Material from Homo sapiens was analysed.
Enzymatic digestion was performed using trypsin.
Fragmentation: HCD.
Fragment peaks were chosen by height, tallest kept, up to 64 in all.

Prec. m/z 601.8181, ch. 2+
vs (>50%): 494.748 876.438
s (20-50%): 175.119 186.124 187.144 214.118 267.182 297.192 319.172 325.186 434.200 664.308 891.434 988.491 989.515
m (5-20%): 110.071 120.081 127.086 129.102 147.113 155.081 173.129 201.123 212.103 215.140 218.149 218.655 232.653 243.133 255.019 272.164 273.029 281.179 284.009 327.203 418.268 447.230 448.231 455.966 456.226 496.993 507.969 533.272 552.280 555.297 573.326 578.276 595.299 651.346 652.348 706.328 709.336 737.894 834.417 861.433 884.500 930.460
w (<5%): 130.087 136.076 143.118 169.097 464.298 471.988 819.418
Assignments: 175.119 (y1+ +R) | 319.172 (y3+ +GS) | 434.200 (y4+ +N[+0.9840]) | 533.272 (y5+ +V) | 664.308 (y6+ +M) | 834.417 (y8+ +GI) | 891.434 (y9+ +G) | 988.491 (y10+ +P) | 494.748 (y10++) | 215.140 (b2+ +TL) | 652.348 (b7-H2O+) | 187.144 (a2+) | 212.103 (internal PGG) | 325.186 (internal LPGG) | 456.226 (internal PGGIM) | 555.297 (internal PGGIMV)
Suggested sequence: TLPGGIMVN[+0.9840]GSR
How sure: 0.90
Other possibilities: -
Modifications: deamidation on N9
Molecular formula: C50H87N15O17S
Calculated monoisotopic mass: 1201.6125 Da
Precursor mass error: +7.6 ppm
Protein: Guanylate-binding protein 5 (GBP5, Q96PP8)
Location: 279-290
Precursor neutral mass: 1201.622 Da
Order not fixed by the main ion series: T1-L2, G5-I6, G10-S11